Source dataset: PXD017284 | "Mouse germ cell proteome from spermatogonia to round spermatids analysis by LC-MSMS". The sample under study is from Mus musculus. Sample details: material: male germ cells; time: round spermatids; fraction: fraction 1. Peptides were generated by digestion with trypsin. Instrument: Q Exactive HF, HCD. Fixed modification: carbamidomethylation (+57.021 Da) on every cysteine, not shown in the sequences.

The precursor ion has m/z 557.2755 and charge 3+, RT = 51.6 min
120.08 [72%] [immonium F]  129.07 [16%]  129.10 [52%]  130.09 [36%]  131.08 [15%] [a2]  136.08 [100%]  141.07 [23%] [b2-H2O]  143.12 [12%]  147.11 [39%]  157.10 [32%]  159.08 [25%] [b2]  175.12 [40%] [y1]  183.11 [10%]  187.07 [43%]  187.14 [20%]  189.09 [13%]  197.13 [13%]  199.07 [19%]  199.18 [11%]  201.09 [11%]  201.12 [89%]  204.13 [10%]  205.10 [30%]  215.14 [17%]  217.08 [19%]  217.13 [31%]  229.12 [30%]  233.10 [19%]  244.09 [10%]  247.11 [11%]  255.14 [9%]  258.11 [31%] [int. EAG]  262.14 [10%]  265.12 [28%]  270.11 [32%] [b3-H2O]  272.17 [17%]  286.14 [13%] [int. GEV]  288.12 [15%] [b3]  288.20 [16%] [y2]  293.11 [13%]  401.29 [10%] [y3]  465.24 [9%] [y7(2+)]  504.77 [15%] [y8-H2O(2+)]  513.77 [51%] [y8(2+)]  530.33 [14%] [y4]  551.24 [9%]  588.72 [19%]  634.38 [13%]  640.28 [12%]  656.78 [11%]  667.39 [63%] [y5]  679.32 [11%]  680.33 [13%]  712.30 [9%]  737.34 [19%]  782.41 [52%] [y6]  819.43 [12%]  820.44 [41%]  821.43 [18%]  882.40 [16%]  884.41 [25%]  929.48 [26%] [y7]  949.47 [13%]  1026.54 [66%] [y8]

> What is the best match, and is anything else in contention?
{"ASEAGEVPFN[Deamidated]HEILR": "99%"}

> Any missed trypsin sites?
No site was missed.

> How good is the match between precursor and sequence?
theoretical_mz=557.2775; error=-3.6 ppm.

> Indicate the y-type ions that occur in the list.
y1, y2, y3, y4, y5, y6, y7 and y8.